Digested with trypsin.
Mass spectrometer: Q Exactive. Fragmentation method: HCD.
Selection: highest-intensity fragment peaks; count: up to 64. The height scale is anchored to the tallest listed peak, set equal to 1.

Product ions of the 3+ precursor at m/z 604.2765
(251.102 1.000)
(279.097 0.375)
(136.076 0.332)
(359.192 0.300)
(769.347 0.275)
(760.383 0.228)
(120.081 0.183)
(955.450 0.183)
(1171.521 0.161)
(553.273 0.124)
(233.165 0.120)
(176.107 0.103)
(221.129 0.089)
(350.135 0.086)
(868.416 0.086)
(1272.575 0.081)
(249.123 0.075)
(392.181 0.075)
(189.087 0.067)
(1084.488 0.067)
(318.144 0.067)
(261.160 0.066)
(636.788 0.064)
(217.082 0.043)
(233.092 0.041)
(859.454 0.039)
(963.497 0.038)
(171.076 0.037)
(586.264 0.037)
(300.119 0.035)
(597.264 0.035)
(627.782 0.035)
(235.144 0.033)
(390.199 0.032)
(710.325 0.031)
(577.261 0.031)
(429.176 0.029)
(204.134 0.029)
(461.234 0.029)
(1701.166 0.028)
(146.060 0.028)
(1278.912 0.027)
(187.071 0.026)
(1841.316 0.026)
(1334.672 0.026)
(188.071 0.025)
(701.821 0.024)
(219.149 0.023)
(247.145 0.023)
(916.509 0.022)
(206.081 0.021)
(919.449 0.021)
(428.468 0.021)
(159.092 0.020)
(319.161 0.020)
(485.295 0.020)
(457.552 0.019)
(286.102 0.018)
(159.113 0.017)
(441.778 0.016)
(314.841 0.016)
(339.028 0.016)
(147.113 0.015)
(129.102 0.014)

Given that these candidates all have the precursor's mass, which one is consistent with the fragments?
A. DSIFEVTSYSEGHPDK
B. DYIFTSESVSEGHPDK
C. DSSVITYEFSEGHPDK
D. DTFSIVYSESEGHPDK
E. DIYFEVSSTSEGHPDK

DYIFTSESVSEGHPDK, listed as B. Matched b and y ion counts: 4 for A, 14 for B, 4 for C, 5 for D and 8 for E.

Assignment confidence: very strong, 99%
Labelled peaks: 147.113 = y1; 359.192 = y3; 553.273 = y5; 769.347 = y7; 868.416 = y8; 955.450 = y9; 1084.488 = y10; 1171.521 = y11; 586.264 = y11²⁺; 1272.575 = y12; 636.788 = y12²⁺; 710.325 = y13²⁺; 279.097 = b2; 392.181 = b3; 129.102 = y1-H2O; 577.261 = y11-H2O²⁺; 627.782 = y12-H2O²⁺; 251.102 = a2; 171.076 = internal-TS-H2O; 187.071 = internal-EG; 189.087 = internal-TS; 217.082 = internal-SE; 221.129 = internal-FT-CO; 233.165 = internal-IF-CO; 249.123 = internal-FT; 261.160 = internal-IF; 120.081 = F immonium; 136.076 = Y immonium